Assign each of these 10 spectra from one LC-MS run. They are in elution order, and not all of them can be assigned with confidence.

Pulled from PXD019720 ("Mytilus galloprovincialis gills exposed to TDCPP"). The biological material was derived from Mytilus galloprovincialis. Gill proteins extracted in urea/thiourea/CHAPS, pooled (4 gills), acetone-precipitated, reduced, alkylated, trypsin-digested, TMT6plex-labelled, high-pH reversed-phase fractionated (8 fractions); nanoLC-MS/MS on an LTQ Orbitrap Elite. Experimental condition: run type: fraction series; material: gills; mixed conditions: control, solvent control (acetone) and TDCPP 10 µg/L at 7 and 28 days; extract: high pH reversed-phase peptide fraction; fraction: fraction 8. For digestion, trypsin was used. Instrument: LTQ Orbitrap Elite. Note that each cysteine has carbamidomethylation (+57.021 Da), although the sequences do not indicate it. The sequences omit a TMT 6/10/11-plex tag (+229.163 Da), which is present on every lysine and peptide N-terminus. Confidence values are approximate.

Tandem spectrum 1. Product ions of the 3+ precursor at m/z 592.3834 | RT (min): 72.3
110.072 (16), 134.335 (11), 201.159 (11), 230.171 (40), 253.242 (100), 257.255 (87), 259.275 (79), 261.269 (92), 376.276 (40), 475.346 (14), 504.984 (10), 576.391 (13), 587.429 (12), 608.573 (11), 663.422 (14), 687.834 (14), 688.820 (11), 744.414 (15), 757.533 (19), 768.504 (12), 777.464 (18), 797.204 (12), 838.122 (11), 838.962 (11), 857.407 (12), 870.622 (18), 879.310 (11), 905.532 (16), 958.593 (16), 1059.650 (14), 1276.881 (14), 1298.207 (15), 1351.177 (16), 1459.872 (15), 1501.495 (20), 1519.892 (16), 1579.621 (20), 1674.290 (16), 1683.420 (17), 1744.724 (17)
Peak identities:
376.276 → y1
475.346 → y2
576.391 → y3
663.422 → y4
777.464 → y5
905.532 → y6
587.429 → b1
757.533 → b3
870.622 → b4
230.171 → cleaved tag
ID: KAVIQNSTVK
ID confidence: firm, 99%

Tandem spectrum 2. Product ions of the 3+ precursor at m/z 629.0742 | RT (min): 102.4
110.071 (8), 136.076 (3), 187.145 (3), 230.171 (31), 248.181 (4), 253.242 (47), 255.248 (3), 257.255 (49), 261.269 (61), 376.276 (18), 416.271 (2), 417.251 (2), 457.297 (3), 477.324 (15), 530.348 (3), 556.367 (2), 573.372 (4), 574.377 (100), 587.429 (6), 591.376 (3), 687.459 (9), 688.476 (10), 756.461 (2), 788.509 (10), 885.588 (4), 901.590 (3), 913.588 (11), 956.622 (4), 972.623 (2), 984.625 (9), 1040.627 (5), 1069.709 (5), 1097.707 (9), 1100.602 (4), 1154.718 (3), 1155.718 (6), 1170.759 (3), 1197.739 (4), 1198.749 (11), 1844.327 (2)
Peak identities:
376.276 → y1
477.324 → y2
574.377 → y3
687.459 → y4
788.509 → y5
901.590 → y6
972.623 → y7
1197.739 → y9
587.429 → b1
688.476 → b2
913.588 → b4
457.297 → b4(2+)
984.625 → b5
1097.707 → b6
1198.749 → b7
556.367 → y3-H2O
885.588 → a4
1069.709 → a6
1170.759 → a7
230.171 → cleaved tag
ID: KTPQALTIPTK
ID confidence: firm, 99%

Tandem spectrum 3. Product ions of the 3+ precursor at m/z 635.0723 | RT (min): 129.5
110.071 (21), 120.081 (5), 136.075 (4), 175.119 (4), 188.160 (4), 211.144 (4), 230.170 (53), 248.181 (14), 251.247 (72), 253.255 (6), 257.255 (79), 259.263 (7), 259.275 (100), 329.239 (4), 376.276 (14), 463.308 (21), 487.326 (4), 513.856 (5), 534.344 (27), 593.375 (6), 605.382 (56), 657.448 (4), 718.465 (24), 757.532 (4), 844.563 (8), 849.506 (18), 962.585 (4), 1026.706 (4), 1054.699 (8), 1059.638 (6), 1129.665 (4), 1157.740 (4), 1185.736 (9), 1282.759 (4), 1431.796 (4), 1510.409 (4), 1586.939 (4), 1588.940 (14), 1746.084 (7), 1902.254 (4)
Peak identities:
376.276 → y1
463.308 → y2
534.344 → y3
605.382 → y4
718.465 → y5
849.506 → y6
962.585 → y7
1059.638 → y8
757.532 → b3
844.563 → b4
1054.699 → b6
1185.736 → b7
593.375 → b7(2+)
1026.706 → a6
1157.740 → a7
230.170 → cleaved tag
ID: GKLSPLMIAASK
ID confidence: firm, 99%

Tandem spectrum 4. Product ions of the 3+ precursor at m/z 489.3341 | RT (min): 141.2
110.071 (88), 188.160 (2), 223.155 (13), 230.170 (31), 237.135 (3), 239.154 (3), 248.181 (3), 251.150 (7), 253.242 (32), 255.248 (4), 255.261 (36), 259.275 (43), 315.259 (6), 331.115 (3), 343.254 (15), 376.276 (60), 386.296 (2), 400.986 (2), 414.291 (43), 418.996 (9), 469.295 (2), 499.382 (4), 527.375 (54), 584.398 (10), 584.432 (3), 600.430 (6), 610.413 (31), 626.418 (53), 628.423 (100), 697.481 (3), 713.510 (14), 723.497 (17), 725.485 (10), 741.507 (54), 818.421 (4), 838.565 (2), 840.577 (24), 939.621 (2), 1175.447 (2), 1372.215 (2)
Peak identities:
376.276 → y1
626.418 → y3
725.485 → y4
838.565 → y5
939.621 → y6
343.254 → b1
414.291 → b2
527.375 → b3
628.423 → b4
741.507 → b5
840.577 → b6
610.413 → b4-H2O
723.497 → b5-H2O
315.259 → a1
386.296 → a2
499.382 → a3
600.430 → a4
713.510 → a5
223.155 → internal HL-CO
237.135 → internal VH
251.150 → internal HL
110.071 → H immonium
230.170 → cleaved tag
ID: LAITLVHLK
ID confidence: firm, 99%

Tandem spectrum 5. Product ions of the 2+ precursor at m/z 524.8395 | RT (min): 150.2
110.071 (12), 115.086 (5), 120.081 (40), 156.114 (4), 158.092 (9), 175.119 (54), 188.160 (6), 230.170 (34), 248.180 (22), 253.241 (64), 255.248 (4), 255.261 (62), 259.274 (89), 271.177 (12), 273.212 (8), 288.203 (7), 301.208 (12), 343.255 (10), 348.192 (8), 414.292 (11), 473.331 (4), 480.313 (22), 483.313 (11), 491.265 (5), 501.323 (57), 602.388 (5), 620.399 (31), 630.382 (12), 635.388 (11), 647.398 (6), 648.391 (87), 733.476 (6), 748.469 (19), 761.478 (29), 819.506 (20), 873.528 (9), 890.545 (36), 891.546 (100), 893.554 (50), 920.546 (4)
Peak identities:
175.119 → y1
288.203 → y2
635.388 → y5
748.469 → y6
301.208 → b1
414.292 → b2
501.323 → b3
648.391 → b4
761.478 → b5
158.092 → y1-NH3
271.177 → y2-NH3
483.313 → b3-H2O
630.382 → b4-H2O
273.212 → a1
473.331 → a3
620.399 → a4
733.476 → a5
348.192 → internal LSF
120.081 → F immonium
230.170 → cleaved tag
ID: ALSFILR
ID confidence: speculative, 35%
Lower-ranked matches: AISFLLR (speculative, 30%); ALSFLLR (speculative, 30%)

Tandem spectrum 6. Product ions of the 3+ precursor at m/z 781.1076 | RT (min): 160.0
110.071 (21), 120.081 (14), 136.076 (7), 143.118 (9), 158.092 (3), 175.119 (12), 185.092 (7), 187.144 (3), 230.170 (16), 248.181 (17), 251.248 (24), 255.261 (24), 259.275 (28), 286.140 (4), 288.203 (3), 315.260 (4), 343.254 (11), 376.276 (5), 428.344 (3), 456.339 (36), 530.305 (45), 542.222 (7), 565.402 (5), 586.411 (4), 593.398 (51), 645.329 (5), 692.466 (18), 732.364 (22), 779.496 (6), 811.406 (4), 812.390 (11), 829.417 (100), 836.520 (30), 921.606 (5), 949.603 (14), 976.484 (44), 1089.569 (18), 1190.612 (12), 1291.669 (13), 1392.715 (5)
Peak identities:
175.119 → y1
288.203 → y2
530.305 → y5
645.329 → y6
732.364 → y7
829.417 → y8
976.484 → y9
1089.569 → y10
1190.612 → y11
1291.669 → y12
1392.715 → y13
343.254 → b1
456.339 → b2
593.398 → b3
692.466 → b4
779.496 → b5
836.520 → b6
949.603 → b7
158.092 → y1-NH3
811.406 → y8-H2O
812.390 → y8-NH3
315.260 → a1
428.344 → a2
565.402 → a3
921.606 → a7
185.092 → internal PS
542.222 → internal PSDGGQ
110.071 → H immonium
120.081 → F immonium
230.170 → cleaved tag
ID: LIHVSGITTTLFPSDGGQIR
ID confidence: firm, 99%

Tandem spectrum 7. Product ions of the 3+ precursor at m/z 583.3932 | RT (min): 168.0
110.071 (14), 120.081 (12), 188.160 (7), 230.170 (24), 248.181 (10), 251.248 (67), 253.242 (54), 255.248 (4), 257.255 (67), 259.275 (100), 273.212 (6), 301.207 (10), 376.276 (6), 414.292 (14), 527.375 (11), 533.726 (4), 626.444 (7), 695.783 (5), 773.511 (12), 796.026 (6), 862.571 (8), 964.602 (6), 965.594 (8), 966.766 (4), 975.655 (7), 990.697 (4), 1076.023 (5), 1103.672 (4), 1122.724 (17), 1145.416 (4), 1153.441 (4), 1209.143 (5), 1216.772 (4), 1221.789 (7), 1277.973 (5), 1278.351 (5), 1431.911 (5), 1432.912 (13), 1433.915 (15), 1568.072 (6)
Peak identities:
376.276 → y1
862.571 → y3
975.655 → y4
1122.724 → y5
1221.789 → y6
301.207 → b1
414.292 → b2
527.375 → b3
626.444 → b4
773.511 → b5
273.212 → a1
120.081 → F immonium
230.170 → cleaved tag
ID: ALLVFLEKK
ID confidence: firm, 99%

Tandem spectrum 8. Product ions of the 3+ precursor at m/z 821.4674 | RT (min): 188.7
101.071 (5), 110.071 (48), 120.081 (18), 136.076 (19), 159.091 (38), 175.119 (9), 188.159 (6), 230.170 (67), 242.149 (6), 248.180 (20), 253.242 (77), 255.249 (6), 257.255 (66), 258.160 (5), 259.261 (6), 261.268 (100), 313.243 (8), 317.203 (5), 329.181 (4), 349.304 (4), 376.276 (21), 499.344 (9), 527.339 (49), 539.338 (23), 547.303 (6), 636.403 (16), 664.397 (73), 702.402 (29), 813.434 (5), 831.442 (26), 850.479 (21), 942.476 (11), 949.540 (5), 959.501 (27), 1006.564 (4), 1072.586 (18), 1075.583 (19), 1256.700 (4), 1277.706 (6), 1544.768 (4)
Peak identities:
376.276 → y1
539.338 → y2
702.402 → y3
831.442 → y4
959.501 → y5
1072.586 → y6
1256.700 → y8
317.203 → b1
527.339 → b3
664.397 → b4
850.479 → b5
949.540 → b6
1006.564 → b7
547.303 → b8(2+)
1277.706 → b10
813.434 → y4-H2O
942.476 → y5-NH3
1075.583 → b8-H2O
499.344 → a3
636.403 → a4
242.149 → internal LQ
329.181 → internal GSIA
101.071 → Q immonium
110.071 → H immonium
136.076 → Y immonium
159.091 → W immonium
230.170 → cleaved tag
ID: SPLHWVGSIAILQEYYK
ID confidence: firm, 99%

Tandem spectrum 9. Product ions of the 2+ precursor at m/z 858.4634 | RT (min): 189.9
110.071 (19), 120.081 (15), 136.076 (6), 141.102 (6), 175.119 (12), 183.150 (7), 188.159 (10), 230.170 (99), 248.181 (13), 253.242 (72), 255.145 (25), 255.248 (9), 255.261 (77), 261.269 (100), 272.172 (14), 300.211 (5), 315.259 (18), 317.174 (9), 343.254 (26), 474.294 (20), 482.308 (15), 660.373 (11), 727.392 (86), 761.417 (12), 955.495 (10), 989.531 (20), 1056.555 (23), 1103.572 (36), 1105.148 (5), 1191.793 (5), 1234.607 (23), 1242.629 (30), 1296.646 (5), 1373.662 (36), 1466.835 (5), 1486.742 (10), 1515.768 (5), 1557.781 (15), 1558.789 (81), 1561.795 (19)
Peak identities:
175.119 → y1
272.172 → y2
482.308 → y4
727.392 → y7
955.495 → y9
1056.555 → y10
1242.629 → y11
1373.662 → y12
343.254 → b1
474.294 → b2
660.373 → b3
761.417 → b4
989.531 → b6
1103.572 → b8
1234.607 → b9
255.145 → y2-NH3
315.259 → a1
230.170 → cleaved tag
ID: LMWTIDGGMPIPR
ID confidence: firm, 99%

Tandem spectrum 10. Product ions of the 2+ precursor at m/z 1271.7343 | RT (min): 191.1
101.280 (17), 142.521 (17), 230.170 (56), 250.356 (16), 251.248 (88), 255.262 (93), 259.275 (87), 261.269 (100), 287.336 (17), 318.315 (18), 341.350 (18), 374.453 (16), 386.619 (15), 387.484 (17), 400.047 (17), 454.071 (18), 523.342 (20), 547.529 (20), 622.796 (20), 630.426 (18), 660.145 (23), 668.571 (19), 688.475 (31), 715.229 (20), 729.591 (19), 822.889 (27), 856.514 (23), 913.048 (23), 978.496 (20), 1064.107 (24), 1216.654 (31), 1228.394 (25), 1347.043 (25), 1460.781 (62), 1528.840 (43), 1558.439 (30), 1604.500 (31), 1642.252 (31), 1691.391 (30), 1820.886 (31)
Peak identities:
523.342 → y2
856.514 → y5
688.475 → b2
1216.654 → b7
1460.781 → b9
230.170 → cleaved tag
ID: TKPSNDDMLIIYGLFK
ID confidence: good, 90%